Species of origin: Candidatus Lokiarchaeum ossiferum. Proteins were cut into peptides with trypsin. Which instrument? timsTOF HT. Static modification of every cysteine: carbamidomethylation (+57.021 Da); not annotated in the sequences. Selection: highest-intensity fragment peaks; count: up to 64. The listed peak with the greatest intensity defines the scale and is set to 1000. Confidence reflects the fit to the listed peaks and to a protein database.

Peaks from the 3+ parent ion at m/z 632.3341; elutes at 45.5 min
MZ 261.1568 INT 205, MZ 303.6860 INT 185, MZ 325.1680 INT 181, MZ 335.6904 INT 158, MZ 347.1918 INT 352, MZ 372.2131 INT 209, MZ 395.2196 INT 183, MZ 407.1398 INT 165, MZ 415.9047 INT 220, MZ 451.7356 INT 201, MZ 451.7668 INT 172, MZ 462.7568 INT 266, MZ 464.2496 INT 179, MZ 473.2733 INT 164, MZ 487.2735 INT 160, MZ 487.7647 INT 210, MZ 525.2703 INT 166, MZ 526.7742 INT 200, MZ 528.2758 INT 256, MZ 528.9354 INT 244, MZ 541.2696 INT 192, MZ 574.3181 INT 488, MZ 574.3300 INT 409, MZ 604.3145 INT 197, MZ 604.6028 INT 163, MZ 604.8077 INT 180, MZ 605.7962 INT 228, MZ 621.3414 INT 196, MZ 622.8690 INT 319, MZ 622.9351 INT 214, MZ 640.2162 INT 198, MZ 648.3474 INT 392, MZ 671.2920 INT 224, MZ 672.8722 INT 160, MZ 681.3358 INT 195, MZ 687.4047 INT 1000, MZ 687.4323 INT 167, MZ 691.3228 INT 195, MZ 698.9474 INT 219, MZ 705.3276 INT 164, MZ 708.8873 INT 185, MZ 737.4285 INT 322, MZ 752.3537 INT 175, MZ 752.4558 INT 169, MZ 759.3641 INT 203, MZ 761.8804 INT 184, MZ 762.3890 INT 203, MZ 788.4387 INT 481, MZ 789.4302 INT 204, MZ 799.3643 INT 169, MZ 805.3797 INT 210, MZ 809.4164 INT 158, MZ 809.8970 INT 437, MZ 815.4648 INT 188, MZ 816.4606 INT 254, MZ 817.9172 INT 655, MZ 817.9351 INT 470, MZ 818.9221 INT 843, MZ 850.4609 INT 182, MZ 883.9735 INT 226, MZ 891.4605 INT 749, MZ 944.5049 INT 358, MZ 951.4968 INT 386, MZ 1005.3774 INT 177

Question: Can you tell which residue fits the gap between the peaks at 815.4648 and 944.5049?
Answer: The residue matching the gap of 129.0401 is glutamate (E), residue mass 129.0426.

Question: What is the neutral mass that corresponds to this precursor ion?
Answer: Multiplying (m/z − 1.00728) by 3 gives a neutral mass of 1893.980 Da.

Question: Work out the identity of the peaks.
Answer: y3+ +AEK at 347.1918, y5+ +NI at 574.3181, y6+ +L at 687.4047, y7+ +Q at 815.4648, y8+ +E at 944.5049, y13++ at 817.9172, y14++ +F at 891.4605, b2+ +LF at 261.1568, b6+ at 788.4387, b7+ +Y at 951.4968, b9++ +EQ at 604.8077, y6-NH3++ at 335.6904, y8-NH3++ at 464.2496, y13-NH3++ at 809.4164, internal LREE at 528.2758

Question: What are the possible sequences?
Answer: LFLREEYEQLNIAEK [very high]